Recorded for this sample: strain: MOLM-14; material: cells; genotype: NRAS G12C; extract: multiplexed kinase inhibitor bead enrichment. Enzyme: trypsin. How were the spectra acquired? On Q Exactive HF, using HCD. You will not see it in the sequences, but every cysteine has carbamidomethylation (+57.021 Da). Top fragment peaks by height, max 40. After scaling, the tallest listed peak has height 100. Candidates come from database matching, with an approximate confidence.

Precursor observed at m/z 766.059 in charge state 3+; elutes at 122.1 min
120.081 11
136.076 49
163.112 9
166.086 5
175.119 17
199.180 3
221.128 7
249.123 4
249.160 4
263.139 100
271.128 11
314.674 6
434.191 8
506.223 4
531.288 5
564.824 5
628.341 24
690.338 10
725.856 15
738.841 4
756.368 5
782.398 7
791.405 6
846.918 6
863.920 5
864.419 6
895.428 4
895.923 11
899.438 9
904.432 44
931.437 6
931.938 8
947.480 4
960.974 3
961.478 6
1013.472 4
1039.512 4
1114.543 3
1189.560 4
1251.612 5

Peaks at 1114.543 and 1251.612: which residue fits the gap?
The peaks are 137.069 apart, matching histidine (H) with residue mass 137.059.

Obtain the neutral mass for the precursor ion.
It comes to 2295.155 Da, via (m/z − 1.00728) × 3.

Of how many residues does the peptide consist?
Length: 20 residues.

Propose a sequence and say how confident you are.
TFEQLHSTIGHQALEDILPF (99%)

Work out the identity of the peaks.
y(2) 263.139
b(16)++ 904.432
b(13)++ 725.856
immonium F 120.081
b(16)-NH3++ 895.923
b(12)++ 690.338
a(2) 221.128
b(14)++ 782.398
b(15)++ 846.918
b(17)++ iso1 961.478
b(6) 756.368
y(1) 166.086
b(11) 1251.612
b(2) 249.123
b(9)-H2O 1039.512
b(16)-H2O++ 895.428
b(4) 506.223
b(17)++ 960.974
b(10) 1114.543

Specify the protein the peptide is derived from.
Stalled ribosome sensor GCN1 (GCN1, Q92616), residues 2028 to 2047.

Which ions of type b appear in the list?
b2, b4, b6, b10, b11, b12, b13, b14, b15, b16 and b17.

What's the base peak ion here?
Ion y(2) is the peak at m/z 263.139: the last 2 residues (PF), charge 1+.

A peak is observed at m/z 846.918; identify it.
m/z 846.918, ion b(15)++, the first 15 residues (TFEQLHSTIGHQALE), charge 2+.